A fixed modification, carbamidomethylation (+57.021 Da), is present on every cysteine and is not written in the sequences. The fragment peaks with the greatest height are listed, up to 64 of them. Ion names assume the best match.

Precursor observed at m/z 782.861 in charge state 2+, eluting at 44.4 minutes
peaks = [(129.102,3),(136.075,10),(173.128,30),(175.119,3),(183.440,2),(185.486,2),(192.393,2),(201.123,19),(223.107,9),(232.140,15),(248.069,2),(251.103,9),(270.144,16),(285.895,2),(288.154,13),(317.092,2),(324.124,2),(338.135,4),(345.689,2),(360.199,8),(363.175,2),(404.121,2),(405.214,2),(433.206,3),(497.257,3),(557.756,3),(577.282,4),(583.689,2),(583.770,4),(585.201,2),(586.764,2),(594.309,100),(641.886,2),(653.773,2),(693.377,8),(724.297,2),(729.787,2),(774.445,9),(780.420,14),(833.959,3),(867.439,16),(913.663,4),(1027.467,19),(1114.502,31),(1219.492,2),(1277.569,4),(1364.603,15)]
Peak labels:
- 175.119: y1 +R
- 232.140: y2 +G
- 360.199: y3 +Q
- 497.257: y4 +H
- 594.309: y5 +P
- 693.377: y6 +V
- 867.439: y8 +SS
- 1027.467: y9 +C
- 1114.502: y10 +S
- 557.756: y10++
- 1277.569: y11 +Y
- 1364.603: y12 +S
- 201.123: b2 +SI
- 288.154: b3 +S
- 577.282: y5-NH3
- 270.144: b3-H2O
- 433.206: b4-H2O
- 173.128: a2
- 223.107: int. SY-CO
- 248.069: int. SC
- 251.103: int. SY
- 338.135: int. SYS
- 363.175: int. PHQ
- 136.075: imm. Y
Shortlist: {"SISYSCSSVPHQGR": "99%"}
Mods: only the fixed ones
Chemical formula: C64H101N21O23S
Monoisotopic mass: 1563.7100 Da
Explained intensity: 83%
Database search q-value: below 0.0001
Species: Mus musculus
Precursor neutral mass: 1563.707 Da

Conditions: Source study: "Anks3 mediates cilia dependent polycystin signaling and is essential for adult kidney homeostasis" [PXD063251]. The sample originates from Mus musculus. Conditions of this sample: strain: Pkd1 flox/flox; Pax8rtTA; TetOCre; material: primary kidney cell culture; extract: anti-Anks3 immunoprecipitate, 75 kDa gel band. Digestion: trypsin. The data come from Q Exactive Plus.